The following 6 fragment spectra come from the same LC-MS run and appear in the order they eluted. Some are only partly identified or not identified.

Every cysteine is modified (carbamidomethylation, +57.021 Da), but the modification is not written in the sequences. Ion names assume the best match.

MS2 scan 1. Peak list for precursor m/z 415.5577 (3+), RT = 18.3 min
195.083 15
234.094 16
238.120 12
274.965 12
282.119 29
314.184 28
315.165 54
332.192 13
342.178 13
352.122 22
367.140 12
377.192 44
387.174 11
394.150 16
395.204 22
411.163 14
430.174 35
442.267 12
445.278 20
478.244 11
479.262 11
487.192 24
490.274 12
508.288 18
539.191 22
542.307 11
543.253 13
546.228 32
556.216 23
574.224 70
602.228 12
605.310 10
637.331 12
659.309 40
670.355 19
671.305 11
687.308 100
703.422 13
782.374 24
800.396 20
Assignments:
* 332.192 = y3 +QGK
* 445.278 = y4 +I
* 543.253 = b4
* 687.308 = b6 +GS
* 800.396 = b7 +I
* 314.184 = y3-18
* 315.165 = y3-17
* 782.374 = b7-18
* 659.309 = a6
* 282.119 = internal HGS
* 395.204 = internal HGSI
* 411.163 = internal EHGS
* 430.174 = internal YEH
* 442.267 = internal SIIQ
* 487.192 = internal YEHG
Possible peptides: {"IYEHGSIIQGK": "high, 90%"}

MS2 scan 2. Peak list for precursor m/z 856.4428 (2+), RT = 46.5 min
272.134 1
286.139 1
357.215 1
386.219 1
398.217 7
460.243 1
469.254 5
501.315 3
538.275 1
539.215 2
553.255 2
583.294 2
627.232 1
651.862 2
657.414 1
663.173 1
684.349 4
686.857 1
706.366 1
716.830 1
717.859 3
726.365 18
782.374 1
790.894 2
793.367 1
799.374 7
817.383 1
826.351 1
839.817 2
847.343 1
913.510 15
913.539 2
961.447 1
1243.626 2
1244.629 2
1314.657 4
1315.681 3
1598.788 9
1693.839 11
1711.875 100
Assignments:
* 501.315 = y4
* 913.510 = y8
* 1243.626 = y11 +NTD
* 1314.657 = y12 +A
* 726.365 = y13^2+ +H
* 1598.788 = y14 +F
* 398.217 = b3 +IFH
* 469.254 = b4 +A
* 583.294 = b5 +N
* 684.349 = b6 +T
* 799.374 = b7 +D
* 272.134 = y2-17
* 717.859 = y13-17^2+
* 790.894 = y14-18^2+
* 1711.875 = p
* 1244.629 = y11 isotope
Possible peptides: {"IFHANTDPSEVVLNR": "very high, 99%"}

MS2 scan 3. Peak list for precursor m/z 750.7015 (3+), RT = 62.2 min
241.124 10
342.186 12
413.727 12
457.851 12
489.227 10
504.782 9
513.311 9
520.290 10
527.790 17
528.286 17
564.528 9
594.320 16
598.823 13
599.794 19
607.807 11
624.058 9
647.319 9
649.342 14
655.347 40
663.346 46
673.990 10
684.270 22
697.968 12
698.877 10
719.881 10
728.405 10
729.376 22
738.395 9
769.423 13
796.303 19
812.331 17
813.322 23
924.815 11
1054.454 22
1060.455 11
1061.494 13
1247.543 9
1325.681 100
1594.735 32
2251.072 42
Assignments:
* 684.270 = y6
* 812.331 = y7 +Q
* 1054.454 = y9 +EL
* 1594.735 = y15
* 1061.494 = y19^2+
* 769.423 = b6
* 413.727 = b7^2+ +G
* 527.790 = b9^2+ +ID
* 598.823 = b11^2+ +AA
* 1325.681 = b12 +E
* 663.346 = b12^2+
* 719.881 = b13^2+ +L
Possible peptides: {"KNYLHIGIDAAELQM(+15.99)GDSMK": "low, 50%", "KNYLHIGIDAAELQMGDSM(+15.99)K": "low, 40%"}
The peaks do not settle the modification site.

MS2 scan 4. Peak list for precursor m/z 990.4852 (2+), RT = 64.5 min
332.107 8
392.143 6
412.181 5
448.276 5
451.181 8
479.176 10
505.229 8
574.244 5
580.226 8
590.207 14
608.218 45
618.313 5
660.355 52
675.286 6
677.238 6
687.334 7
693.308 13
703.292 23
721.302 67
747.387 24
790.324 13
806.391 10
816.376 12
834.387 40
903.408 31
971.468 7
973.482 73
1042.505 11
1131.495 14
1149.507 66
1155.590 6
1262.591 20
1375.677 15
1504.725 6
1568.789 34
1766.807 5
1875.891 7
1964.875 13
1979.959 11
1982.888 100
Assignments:
* 1568.789 = y13
* 412.181 = b5
* 1979.959 = p
Possible peptides: {"GDPAAPPAPQPQYPWYPK": "low, 60%"}

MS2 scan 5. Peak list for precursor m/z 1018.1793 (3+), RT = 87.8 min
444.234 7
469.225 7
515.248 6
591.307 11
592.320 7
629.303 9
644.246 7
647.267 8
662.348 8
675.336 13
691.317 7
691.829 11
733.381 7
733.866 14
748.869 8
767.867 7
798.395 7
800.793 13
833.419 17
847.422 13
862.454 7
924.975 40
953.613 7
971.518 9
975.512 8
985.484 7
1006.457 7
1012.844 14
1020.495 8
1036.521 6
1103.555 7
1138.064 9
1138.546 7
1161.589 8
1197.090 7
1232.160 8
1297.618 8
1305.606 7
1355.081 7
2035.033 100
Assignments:
* 591.307 = y6
* 662.348 = y7 +A
* 733.381 = y8 +A
* 847.422 = y9 +N
* 691.317 = b12^2+
* 924.975 = b17^2+
* 1103.555 = b20^2+ +EEV
* 629.303 = y13-18^2+
* 985.484 = y20-17^2+
Possible peptides: {"LPKPWNQSDADELVALAEEVNAAQTGSAK": "low, 60%"}

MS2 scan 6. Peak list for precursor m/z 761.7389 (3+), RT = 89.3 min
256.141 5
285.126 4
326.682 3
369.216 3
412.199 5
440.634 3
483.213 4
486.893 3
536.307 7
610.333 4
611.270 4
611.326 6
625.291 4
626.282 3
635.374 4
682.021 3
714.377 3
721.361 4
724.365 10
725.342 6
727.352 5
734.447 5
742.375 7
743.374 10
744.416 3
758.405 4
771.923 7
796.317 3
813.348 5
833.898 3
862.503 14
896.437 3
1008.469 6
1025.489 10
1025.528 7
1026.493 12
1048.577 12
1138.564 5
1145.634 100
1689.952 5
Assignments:
* 536.307 = y4
* 635.374 = y5 +V
* 734.447 = y6 +V
* 862.503 = y7 +Q
* 1048.577 = y8 +W
* 1145.634 = y9 +P
* 742.375 = b8
* 896.437 = b10 +PG
* 1025.489 = b11 +E
* 1138.564 = b12 +I
* 714.377 = y12-17^2+
* 724.365 = b8-18
* 725.342 = b8-17
* 1008.469 = b11-17
* 412.199 = internal PWQ
* 610.333 = internal PWQVV
* 1026.493 = b11 isotope
Possible peptides: {"IVGGNEATPGEIPWQVVFIEK": "high, 90%"}

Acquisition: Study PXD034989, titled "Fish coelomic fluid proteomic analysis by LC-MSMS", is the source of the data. Digestion was done with trypsin. These spectra were measured on timsTOF Pro.